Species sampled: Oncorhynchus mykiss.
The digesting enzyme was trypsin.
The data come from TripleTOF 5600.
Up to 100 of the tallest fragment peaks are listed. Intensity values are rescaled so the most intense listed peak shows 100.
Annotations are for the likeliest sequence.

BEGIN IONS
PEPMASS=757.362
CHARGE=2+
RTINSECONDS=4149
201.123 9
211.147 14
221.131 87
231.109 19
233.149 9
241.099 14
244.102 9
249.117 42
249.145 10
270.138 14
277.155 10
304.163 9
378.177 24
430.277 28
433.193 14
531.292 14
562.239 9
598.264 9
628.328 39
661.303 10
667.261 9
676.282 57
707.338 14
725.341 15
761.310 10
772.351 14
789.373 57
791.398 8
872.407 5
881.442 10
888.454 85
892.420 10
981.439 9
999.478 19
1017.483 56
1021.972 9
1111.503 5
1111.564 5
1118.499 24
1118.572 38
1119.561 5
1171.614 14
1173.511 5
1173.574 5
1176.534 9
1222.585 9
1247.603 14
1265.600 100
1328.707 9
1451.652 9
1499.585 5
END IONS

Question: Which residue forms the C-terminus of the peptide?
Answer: R, arginine.

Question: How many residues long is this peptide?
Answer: 12 residues.

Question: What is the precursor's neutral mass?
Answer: First m/z − 1.00728, then × 2: 1512.709 Da.

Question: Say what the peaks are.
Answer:
  221.13 a2
  231.11 b2-H2O
  304.16 y2
  378.18 b3-H2O
  562.24 y4
  676.28 y5
  707.34 b6-H2O
  725.34 b6
  772.35 y6-NH3
  789.37 y6
  888.45 y7
  999.48 y8-H2O
  1017.48 y8
  1247.60 y10-H2O
  1265.60 y10

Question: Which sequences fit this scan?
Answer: TFFTEVLNEEER
Estimated confidence: 0.99

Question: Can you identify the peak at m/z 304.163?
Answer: For m/z 304.163, the assignment is y2: the last 2 residues (ER), charge 1+.

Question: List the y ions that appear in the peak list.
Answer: y2, y4, y5, y6, y7, y8 and y10.

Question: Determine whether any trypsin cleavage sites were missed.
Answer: Missed cleavages: none.

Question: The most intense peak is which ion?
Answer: m/z 1265.600 corresponds to y10, i.e. the last 10 residues (FTEVLNEEER), charge 1+.